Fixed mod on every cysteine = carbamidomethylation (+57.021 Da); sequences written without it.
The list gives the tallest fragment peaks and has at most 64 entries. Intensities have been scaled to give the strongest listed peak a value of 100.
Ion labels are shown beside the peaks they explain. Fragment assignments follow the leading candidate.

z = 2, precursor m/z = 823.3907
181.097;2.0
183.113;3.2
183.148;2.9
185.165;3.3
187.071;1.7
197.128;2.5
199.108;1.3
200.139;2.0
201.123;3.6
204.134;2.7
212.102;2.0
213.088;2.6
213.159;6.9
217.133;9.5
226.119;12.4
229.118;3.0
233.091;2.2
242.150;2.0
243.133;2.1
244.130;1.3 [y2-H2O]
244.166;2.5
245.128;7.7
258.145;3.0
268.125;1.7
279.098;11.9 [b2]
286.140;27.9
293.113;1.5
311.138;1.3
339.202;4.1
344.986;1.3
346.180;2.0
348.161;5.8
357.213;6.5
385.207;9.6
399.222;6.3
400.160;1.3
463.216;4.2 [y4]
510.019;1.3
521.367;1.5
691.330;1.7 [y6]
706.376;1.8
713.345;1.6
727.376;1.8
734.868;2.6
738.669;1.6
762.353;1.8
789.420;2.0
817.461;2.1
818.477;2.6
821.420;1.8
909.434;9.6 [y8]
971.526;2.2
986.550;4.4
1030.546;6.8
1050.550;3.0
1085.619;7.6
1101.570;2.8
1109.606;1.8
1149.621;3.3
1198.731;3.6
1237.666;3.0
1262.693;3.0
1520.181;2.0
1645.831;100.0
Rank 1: YDTPFIFAEVNSDK, high, 90%
PTMs: none | Elemental formula: C76H108N16O25 | Theoretical neutral mass: 1644.7672 Da | Explained intensity: 8% | Source protein: Protein-glutamine gamma-glutamyltransferase K (TGM1, P22735) | Residues: 489-502 | Protein's organism: Homo sapiens | Measured neutral mass: 1644.767 Da

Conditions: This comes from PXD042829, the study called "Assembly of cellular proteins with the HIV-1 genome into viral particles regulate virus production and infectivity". This sample is of Homo sapiens origin. The sample: strain: SupT1; material: Flag immunoprecipitate from cell lysate. Proteolysis was carried out with trypsin. The instrument used was Q Exactive. Multiply charged fragments may be listed at their singly charged m/z, since the data were charge-deconvoluted.